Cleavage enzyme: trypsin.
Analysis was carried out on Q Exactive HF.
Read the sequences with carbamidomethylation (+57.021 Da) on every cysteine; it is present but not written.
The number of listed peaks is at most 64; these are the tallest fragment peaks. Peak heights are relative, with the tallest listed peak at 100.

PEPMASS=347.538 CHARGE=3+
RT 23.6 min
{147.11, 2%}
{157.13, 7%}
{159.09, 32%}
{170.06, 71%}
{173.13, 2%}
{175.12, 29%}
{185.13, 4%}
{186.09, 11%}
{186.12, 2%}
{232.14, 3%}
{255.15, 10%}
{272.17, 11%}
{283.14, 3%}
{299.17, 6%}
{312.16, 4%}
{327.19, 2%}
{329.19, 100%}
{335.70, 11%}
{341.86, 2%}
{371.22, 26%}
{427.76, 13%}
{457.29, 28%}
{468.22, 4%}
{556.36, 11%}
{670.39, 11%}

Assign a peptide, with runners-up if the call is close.
1) WIANVKPGR (0.99)

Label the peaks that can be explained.
329.19	y3
159.09	immonium W
175.12	y1
457.29	y4
371.22	y7++
427.76	y8++
335.70	y6++
670.39	y6
186.09	int. AN
556.36	y5
272.17	a2
157.13	int. IA-CO
299.17	int. IAN
312.16	y3-NH3
468.22	b4-NH3
185.13	int. IA
232.14	y2
341.86	precursor-NH3+++
327.19	y6-NH3++

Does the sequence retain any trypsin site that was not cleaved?
It has none.

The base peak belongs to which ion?
Ion y3 is the peak at m/z 329.19: the last 3 residues (PGR), charge 1+.